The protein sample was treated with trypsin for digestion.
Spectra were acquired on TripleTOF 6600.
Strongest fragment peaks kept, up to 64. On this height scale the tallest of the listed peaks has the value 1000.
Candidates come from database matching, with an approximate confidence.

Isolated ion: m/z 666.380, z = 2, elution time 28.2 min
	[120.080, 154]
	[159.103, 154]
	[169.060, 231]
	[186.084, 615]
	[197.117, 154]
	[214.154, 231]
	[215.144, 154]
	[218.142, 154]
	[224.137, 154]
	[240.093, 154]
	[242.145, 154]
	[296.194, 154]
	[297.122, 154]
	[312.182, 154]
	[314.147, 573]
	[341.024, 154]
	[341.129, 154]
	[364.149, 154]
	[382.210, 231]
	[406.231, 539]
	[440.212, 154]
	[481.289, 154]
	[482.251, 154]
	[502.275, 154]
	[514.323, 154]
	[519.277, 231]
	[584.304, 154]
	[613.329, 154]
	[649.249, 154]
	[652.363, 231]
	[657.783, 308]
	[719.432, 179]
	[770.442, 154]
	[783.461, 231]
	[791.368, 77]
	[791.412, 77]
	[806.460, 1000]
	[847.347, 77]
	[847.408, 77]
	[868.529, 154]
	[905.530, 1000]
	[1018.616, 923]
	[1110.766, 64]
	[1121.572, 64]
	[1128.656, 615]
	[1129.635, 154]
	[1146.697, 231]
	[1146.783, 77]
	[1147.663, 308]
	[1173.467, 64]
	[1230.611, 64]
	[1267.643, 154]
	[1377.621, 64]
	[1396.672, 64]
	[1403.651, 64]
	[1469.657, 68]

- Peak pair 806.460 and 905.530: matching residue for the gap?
  The gap comes to 99.070. The residue that fits is valine (V), residue mass 99.068.

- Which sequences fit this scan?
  {"GQQIVSSIISTAK": "99%"}

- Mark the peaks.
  [(169.060, "b2-NH3"), (186.084, "b2"), (297.122, "b3-NH3"), (314.147, "b3"), (406.231, "y4"), (613.329, "b6"), (719.432, "y7"), (806.460, "y8"), (905.530, "y9"), (1018.616, "y10"), (1128.656, "y11-H2O"), (1129.635, "y11-NH3")]

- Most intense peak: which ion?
  The signal at m/z 806.460 corresponds to y8, namely the last 8 residues (SSIISTAK), charge 1+.

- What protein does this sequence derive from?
  magnesium chelatase (LOC101510886, A0A1S2Z2H7), residues 757 to 769.

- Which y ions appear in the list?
  y4, y7, y8, y9 and y10.

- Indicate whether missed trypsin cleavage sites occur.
  No, none.